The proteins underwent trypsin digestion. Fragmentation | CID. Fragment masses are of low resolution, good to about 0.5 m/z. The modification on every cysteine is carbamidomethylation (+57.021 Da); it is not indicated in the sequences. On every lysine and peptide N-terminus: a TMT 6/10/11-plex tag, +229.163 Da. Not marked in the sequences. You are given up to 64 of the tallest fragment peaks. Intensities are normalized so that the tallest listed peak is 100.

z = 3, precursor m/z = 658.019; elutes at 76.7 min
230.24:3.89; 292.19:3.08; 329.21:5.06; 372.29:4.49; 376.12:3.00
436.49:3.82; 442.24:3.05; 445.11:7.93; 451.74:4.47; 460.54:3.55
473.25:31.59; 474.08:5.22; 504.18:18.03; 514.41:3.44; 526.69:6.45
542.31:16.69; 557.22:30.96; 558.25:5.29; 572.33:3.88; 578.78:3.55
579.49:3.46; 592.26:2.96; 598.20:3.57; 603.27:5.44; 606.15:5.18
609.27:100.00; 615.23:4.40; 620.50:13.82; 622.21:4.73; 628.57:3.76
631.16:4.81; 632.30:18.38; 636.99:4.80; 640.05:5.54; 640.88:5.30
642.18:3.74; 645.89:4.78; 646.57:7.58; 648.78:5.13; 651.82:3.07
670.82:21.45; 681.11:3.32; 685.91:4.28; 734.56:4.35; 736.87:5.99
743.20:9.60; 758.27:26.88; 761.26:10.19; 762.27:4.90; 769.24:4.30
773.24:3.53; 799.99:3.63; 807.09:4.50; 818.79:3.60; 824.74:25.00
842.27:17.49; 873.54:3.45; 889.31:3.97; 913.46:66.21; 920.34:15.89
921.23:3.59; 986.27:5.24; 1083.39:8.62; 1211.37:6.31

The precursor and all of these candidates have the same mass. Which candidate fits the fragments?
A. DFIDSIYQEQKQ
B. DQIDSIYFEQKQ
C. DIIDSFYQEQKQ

C

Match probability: 99%
Explained peaks: b11^2+ at 913.46; y10^2+ at 758.27; b9^2+ at 670.82; y3 at 632.30; y2 at 504.18; b7^2+ at 542.31; b6 at 920.34; y4 at 761.26; y4-H2O at 743.20; b7 at 1083.39; y5^2+ at 445.11; y6^2+ at 526.69; b8^2+ at 606.15; y4 isotope at 762.27; y3-NH3 at 615.23; y5 at 889.31; b6 isotope at 921.23; b5 at 773.24